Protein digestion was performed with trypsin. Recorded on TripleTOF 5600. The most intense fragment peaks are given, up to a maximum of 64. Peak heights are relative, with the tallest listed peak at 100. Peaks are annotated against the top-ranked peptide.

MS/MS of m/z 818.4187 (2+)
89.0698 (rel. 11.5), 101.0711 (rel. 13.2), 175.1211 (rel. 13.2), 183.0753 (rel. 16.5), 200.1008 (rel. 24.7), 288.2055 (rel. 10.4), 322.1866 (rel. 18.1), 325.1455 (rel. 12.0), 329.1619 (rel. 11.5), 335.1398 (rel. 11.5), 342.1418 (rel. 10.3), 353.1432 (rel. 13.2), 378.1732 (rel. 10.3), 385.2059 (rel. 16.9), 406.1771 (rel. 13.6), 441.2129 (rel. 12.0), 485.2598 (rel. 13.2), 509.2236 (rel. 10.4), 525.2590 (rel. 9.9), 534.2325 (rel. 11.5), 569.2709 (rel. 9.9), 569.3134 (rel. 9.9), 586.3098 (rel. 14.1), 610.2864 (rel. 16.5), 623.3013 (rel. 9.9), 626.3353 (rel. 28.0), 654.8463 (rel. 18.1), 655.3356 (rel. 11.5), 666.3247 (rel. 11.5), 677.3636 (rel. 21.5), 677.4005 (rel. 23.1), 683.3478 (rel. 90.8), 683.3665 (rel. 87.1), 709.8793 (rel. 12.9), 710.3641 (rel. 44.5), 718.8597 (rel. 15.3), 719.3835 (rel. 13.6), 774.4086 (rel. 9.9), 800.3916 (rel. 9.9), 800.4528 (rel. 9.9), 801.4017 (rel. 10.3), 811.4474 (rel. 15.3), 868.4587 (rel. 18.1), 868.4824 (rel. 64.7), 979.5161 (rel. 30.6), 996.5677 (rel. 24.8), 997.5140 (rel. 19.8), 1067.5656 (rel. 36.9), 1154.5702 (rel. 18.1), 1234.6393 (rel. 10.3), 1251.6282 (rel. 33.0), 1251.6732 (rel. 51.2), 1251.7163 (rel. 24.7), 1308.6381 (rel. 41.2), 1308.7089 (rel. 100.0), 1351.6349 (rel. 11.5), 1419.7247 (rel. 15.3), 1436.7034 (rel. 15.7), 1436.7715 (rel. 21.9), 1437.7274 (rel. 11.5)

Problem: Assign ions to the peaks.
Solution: y1 at 175.1211; y2 at 322.1866; y3 at 485.2598; y4 at 586.3098; y5 at 683.3478; y6 at 811.4474; y7 at 868.4587; y9 at 1067.5656; y11 at 1251.6282; y11^2 at 626.3353; y12^2 at 654.8463; y13 at 1436.7034; y13^2 at 718.8597; b2 at 200.1008; b6 at 569.2709; y5-NH3 at 666.3247; y8-NH3 at 979.5161; y11-NH3 at 1234.6393; y13-NH3 at 1419.7247; y13-NH3^2 at 710.3641; b2-NH3 at 183.0753; internal PSAQG at 441.2129; Imm-Q at 101.0711

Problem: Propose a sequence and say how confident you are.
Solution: AQQGPSAQGKPTYFR 99%

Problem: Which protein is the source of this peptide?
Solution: Protein lin-28 homolog A (LIN28A, Q9H9Z2), residues 178 to 192.

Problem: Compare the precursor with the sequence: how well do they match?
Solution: The expected m/z is 818.4155, making the error +3.9 ppm.

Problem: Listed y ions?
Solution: y1, y2, y3, y4, y5, y6, y7, y9, y11, y12 and y13.

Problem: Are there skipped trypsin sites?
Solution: No, none.